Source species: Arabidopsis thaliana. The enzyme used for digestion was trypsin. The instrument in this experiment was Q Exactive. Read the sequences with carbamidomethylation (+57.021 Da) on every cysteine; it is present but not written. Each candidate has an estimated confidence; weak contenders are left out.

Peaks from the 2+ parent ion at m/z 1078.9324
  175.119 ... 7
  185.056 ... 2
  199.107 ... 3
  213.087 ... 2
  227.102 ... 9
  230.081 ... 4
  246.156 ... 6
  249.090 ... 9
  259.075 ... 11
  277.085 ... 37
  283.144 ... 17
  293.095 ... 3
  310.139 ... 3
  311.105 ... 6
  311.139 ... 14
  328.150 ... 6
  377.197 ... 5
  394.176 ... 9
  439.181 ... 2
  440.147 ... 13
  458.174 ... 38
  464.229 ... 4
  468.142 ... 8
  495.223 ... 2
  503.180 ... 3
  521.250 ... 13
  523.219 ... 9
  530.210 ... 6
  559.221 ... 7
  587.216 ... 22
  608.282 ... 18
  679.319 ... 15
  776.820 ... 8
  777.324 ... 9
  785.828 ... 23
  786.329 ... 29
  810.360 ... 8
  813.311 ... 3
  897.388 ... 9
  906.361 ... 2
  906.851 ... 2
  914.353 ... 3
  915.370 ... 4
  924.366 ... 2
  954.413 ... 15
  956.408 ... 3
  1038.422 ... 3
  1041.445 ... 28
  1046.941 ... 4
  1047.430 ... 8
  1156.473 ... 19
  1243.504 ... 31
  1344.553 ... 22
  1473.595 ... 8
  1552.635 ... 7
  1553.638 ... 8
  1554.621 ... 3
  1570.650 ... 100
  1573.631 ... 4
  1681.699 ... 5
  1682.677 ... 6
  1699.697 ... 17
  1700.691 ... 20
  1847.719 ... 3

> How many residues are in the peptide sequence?
20 residues in total.

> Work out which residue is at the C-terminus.
Arginine, written R.

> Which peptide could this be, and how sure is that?
FYM(ox)EPETSDSGSMASGSMAR [secure]

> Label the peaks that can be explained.
y1 +R 175.119, y2 +A 246.156, y3 +M 377.197, y4 +S 464.229, y5 +G 521.250, y6 +S 608.282, y7 +A 679.319, y8 +M 810.360, y9 +S 897.388, y10 +G 954.413, y11 +S 1041.445, y12 +D 1156.473, y13 +S 1243.504, y14 +T 1344.553, y15 +E 1473.595, y16 +P 1570.650, y16^2 785.828, y17 +E 1699.697, b2 +FY 311.139, b3 +M(ox) 458.174, b4 +E 587.216, b6 +PE 813.311, b7 +T 914.353, y16-18 1552.635, y16-18^2 776.820, y17-17 1682.677, b3-64 394.176, b4-64 523.219, b18-64 1847.719, a2 283.144, a4 559.221, internal EP-28 199.107, internal EP 227.102, internal M(ox)E-28 249.090, internal M(ox)E-18 259.075, internal M(ox)E 277.085, internal PET-18 310.139, internal YM(ox) 311.105, internal PET 328.150, internal YM(ox)E 440.147, internal M(ox)EPE 503.180, internal PETSD 530.210, y16-18^2 iso1 777.324, y16^2 iso1 786.329, y16-18 iso1 1553.638, y17 iso1 1700.691

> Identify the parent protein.
Protein argonaute 1 (AGO1, O04379), residues 994 to 1013 (not unique: other genes encoding it, 2).